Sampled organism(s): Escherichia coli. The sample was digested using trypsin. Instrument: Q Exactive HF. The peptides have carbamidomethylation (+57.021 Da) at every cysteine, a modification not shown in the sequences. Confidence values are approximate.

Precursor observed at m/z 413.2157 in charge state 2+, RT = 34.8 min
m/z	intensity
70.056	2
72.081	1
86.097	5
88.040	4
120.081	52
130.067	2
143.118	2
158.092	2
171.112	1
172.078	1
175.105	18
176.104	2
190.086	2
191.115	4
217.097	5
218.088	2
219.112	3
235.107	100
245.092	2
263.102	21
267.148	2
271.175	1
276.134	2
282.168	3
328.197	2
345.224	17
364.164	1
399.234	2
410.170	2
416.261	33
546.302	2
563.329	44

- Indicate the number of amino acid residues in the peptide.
  A total of 7 residues.

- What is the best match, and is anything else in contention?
  DFFAGIR 0.95

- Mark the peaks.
  86.097 immonium L/I | 88.040 a1 | 120.081 immonium F | 143.118 internal-GI-CO | 158.092 y1-NH3 | 171.112 internal-GI | 219.112 internal-FA | 235.107 a2 | 245.092 b2-H2O | 263.102 b2 | 271.175 y2-NH3 | 276.134 internal-FAG | 282.168 y5(2+) | 328.197 y3-NH3 | 345.224 y3 | 399.234 y4-NH3 | 410.170 b3 | 416.261 y4 | 546.302 y5-NH3 | 563.329 y5

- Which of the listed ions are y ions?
  y3, y4 and y5.

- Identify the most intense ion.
  The ion a2 gives the peak at m/z 235.107; it corresponds to the first 2 residues (DF), charge 1+, minus CO.

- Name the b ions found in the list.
  b2 and b3.

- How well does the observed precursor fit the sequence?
  That is an error of -1.5 ppm, since the calculated m/z is 413.2163.